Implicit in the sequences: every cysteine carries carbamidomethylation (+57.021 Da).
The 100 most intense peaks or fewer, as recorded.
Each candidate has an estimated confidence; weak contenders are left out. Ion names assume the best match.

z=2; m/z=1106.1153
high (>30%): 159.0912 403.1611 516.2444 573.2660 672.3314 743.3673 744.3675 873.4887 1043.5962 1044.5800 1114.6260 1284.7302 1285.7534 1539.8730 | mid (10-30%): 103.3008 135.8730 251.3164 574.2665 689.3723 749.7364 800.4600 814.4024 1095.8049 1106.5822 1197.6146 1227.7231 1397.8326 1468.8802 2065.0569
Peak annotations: 689.37 [y6]; 873.49 [y8 +AL]; 1043.60 [y10 +AV]; 1114.63 [y11 +A]; 1227.72 [y12 +L]; 1284.73 [y13 +G]; 1397.83 [y14 +L]; 1468.88 [y15 +A]; 1539.87 [y16 +A]; 403.16 [b3 +(fo)-STW]; 516.24 [b4 +L]; 573.27 [b5 +G]; 672.33 [b6 +V]; 743.37 [b7 +A]; 814.40 [b8 +A]; 159.09 [W immonium]; 574.27 [b5 13C]; 744.37 [b7 13C]
Best hit: (fo)-STWLGVAALGLAAVALGTVAWR
Estimated probability: 85%
Also possible: something else (15%)
Modifications: formylation on the N-terminus
Matched intensity: 74%
Neutral mass: 2210.216 Da

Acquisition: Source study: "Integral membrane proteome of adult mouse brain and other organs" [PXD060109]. This sample is of Mus musculus origin. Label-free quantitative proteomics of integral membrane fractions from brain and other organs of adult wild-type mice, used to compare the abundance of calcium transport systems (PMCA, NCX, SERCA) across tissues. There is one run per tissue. The peptides result from digestion with trypsin.